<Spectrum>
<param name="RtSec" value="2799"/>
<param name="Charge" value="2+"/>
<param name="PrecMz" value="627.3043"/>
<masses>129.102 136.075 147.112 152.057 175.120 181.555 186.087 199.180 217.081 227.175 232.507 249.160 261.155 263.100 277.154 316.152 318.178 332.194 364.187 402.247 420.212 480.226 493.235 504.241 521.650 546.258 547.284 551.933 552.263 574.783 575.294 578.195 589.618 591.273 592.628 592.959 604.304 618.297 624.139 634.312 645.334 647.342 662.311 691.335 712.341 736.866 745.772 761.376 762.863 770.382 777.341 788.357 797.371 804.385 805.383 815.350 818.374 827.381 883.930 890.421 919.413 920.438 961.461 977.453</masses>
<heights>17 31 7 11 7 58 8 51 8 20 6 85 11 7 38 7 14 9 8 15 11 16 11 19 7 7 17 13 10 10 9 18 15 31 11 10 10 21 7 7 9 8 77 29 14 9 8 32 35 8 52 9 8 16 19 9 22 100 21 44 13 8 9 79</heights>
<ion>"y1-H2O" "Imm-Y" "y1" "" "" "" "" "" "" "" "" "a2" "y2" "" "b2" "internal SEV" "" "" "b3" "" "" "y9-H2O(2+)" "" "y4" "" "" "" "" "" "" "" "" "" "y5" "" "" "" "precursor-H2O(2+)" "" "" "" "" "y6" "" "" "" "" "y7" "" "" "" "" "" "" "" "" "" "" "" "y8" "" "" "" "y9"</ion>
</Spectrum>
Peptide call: YLSEVASGE(+57.02)NK (leaning)
Observed mass: 1252.594 Da

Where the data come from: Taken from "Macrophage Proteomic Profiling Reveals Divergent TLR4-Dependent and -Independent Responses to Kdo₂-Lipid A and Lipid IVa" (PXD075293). Sample species: Mus musculus. Conditions of this sample: strain: immortalized bone-marrow-derived macrophages (iBMDM); material: cells; genotype: wild type; treatment: Pam3CSK4 priming then transfected Kdo2-lipid A (double stimulation); time: 6 h priming then 24 h transfection. Enzymatic digestion was performed using trypsin. The instrument was LTQ Orbitrap Elite, and the fragmentation method was HCD.